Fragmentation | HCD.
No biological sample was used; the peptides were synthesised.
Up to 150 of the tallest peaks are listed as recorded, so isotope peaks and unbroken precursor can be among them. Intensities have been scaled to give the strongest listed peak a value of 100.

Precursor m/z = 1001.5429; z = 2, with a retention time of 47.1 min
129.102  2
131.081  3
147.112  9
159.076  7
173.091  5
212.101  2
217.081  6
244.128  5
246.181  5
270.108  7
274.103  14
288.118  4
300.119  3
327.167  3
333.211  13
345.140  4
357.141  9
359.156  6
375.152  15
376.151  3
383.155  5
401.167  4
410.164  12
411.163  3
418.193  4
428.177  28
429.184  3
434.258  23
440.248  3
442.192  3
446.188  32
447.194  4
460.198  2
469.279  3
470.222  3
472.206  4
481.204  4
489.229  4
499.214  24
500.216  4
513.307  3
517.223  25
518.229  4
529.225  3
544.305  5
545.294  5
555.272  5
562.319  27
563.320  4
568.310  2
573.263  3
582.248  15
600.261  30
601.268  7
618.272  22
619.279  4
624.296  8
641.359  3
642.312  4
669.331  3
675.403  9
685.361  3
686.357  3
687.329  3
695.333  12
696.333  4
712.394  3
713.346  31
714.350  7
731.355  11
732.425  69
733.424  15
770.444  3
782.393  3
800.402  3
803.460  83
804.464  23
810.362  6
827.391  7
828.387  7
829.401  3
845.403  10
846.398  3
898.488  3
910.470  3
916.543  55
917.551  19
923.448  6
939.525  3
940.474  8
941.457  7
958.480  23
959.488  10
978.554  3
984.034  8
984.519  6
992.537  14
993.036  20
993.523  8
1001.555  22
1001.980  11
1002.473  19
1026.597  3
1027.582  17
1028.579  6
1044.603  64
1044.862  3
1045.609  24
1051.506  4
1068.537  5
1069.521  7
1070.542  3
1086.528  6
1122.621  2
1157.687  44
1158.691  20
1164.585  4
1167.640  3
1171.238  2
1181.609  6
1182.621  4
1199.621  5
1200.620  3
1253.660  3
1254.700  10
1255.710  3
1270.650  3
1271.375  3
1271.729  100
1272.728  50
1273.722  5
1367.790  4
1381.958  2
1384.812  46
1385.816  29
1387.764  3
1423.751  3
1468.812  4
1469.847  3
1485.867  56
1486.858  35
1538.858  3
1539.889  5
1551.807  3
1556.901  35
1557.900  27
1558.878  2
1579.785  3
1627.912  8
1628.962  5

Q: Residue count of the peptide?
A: Its length is 20 residues.

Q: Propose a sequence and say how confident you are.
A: SADTAATLNLQIAGLQTSVK
Probability correct: 0.99

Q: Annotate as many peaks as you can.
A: 147.112 is y1, 246.181 is y2, 333.211 is y3, 434.258 is y4, 562.319 is y5, 675.403 is y6, 732.425 is y7, 803.460 is y8, 916.543 is y9, 1044.603 is y10, 1157.687 is y11, 1271.729 is y12, 1384.812 is y13, 1485.867 is y14, 1556.901 is y15, 159.076 is b2, 274.103 is b3, 375.152 is b4, 446.188 is b5, 517.223 is b6, 618.272 is b7, 731.355 is b8, 845.403 is b9, 958.480 is b10, 1086.528 is b11, 1199.621 is b12, 1270.650 is b13, 129.102 is y1-H2O, 544.305 is y5-H2O, 545.294 is y5-NH3, 1026.597 is y10-H2O, 1027.582 is y10-NH3, 1254.700 is y12-NH3, 1367.790 is y13-NH3, 770.444 is y15-NH3 2+, 357.141 is b4-H2O, 428.177 is b5-H2O, 499.214 is b6-H2O, 600.261 is b7-H2O, 713.346 is b8-H2O, 827.391 is b9-H2O, 940.474 is b10-H2O, 941.457 is b10-NH3, 1068.537 is b11-H2O, 1069.521 is b11-NH3, 1181.609 is b12-H2O, 1423.751 is b15-NH3, 1551.807 is b16-NH3, 131.081 is a2, 418.193 is a5, 489.229 is a6, 992.537 is precursor-H2O 2+, 993.036 is precursor-NH3 2+, 173.091 is int. TA, 217.081 is int. DT, 244.128 is int. TAA, 270.108 is int. ADT-H2O, 288.118 is int. ADT, 359.156 is int. ADTA, 469.279 is int. LNLQ, 429.184 is b5-H2O M+1, 447.194 is b5 M+1, 500.216 is b6-H2O M+1, 518.229 is b6 M+1, 563.320 is y5 M+1, 601.268 is b7-H2O M+1, 619.279 is b7 M+1, 714.350 is b8-H2O M+1, 733.424 is y7 M+1, 804.464 is y8 M+1, 828.387 is b9-H2O M+1, 917.551 is y9 M+1, 959.488 is b10 M+1, 1028.579 is y10-NH3 M+1, 1045.609 is y10 M+1, 1158.691 is y11 M+1, 1182.621 is b12-H2O M+1, 1200.620 is b12 M+1, 1255.710 is y12-NH3 M+1, 1272.728 is y12 M+1, 1273.722 is y12 M+2, 1385.816 is y13 M+1, 1486.858 is y14 M+1, 1557.900 is y15 M+1